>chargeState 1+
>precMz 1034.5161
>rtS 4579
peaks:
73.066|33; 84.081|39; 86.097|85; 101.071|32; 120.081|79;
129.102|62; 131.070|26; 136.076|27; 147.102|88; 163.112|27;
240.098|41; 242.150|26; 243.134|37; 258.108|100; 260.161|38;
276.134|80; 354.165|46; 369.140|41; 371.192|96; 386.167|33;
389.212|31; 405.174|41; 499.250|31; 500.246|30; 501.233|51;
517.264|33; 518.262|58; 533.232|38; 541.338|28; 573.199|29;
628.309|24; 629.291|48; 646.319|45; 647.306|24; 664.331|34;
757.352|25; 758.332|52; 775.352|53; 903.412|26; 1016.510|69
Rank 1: QEIFQEQL
Certainty: 99%
Modified residues: none
Mass error: +0.8 ppm
Bond coverage: 6 of 7
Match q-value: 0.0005
From protein: Coatomer subunit gamma-1 (COPG1, Q9Y678)
Location: 610-617
Species: Homo sapiens
Neutral mass: 1033.509 Da
Order not fixed by the main ion series: Q1-E2
Fragment matches: 86.097 = Imm-L/I | 101.071 = a1 | 120.081 = Imm-F | 242.150 = y2-H2O | 243.134 = int. EI | 258.108 = b2 | 260.161 = y2 | 276.134 = int. FQ | 371.192 = b3 | 386.167 = int. QEQ | 405.174 = int. FQE | 499.250 = y4-H2O | 500.246 = b4-H2O | 501.233 = b4-NH3 | 517.264 = y4 | 518.262 = b4 | 533.232 = int. FQEQ | 628.309 = b5-H2O | 629.291 = b5-NH3 | 646.319 = b5 | 647.306 = y5-NH3 | 664.331 = y5 | 757.352 = b6-H2O | 758.332 = b6-NH3 | 903.412 = b7 | 1016.510 = parent-H2O

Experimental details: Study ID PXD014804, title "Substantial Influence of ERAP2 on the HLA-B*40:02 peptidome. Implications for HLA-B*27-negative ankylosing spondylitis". Material from Homo sapiens was analysed. Conditions of this sample: strain: HMy2.C1R transfected with HLA-B*40:02; material: B lymphoblastoid cells; extract: HLA class I-bound peptides (W6/32 immunoaffinity, acid elution). The analysis was done without digesting the sample with a protease. Note that the data were acquired on Q Exactive with HCD fragmentation.